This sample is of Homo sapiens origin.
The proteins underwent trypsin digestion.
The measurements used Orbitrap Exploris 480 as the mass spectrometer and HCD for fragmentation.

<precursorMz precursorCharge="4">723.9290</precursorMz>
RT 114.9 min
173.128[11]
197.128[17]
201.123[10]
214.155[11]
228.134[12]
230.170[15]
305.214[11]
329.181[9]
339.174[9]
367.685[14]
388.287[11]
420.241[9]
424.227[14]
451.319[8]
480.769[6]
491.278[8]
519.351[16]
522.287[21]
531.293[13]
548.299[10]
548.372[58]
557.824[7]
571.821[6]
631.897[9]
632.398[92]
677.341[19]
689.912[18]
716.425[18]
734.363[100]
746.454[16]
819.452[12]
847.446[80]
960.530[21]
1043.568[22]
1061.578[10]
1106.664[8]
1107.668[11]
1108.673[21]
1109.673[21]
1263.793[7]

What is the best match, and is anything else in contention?
[TMTpro]-DAGEGLLTVQILDPEGK[TMTpro]PK[TMTpro]
Estimated probability: 99%
Other possibilities: none in contention

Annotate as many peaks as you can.
y1 +K[TMTpro] = 451.319, y2 +P = 548.372, y4^2 +GK[TMTpro] = 519.351, y6 +PE = 1263.793, y6^2 = 632.398, y7^2 +D = 689.912, y8^2 +L = 746.454, y15^2 = 1108.673, b1 +[TMTpro]-D = 420.241, b2 +A = 491.278, b3 +G = 548.299, b4 +E = 677.341, b5 +G = 734.363, b6 +L = 847.446, b7 +L = 960.530, b8 +T = 1061.578, b8-H2O = 1043.568, a6 = 819.452, int TV-CO = 173.128, int TV = 201.123, int VQ = 228.134, int TVQ = 329.181, int PEGK[TMTpro] = 716.425, whole tag = 305.214

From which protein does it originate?
Filamin-C (FLNC, Q14315), residues 1568 to 1586.

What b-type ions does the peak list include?
b1, b2, b3, b4, b5, b6, b7 and b8.